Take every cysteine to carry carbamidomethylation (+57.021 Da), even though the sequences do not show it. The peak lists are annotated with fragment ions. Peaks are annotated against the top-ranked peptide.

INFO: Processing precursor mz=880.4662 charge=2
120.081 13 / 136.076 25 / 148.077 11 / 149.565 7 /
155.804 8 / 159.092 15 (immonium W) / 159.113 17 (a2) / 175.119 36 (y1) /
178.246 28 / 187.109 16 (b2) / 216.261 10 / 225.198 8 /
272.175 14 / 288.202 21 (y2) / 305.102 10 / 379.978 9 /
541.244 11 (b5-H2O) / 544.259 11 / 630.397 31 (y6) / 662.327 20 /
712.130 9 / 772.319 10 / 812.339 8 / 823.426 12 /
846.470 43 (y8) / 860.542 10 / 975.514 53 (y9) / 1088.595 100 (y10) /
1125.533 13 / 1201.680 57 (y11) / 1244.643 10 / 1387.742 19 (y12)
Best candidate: SVADWILETDGTALLR [very high, 99%]
PTMs: none
Chemical formula: C78H126N20O26
Calculated monoisotopic mass: 1758.9152 Da
Precursor error: +1.5 ppm
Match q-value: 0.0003
Protein match: DNA-directed RNA polymerase II subunit RPB1 (ama-1, P16356)

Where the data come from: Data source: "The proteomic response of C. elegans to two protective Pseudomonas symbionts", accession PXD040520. Source organism: Caenorhabditis elegans. Conditions of this sample: material: whole body; genotype: wild type; treatment: Escherichia coli OP50 (control); time: 12 h post L4 (young adult); medium: peptone-free medium plates. The digesting enzyme was trypsin. MS2 spectra: HCD, acquired on Orbitrap Fusion Lumos.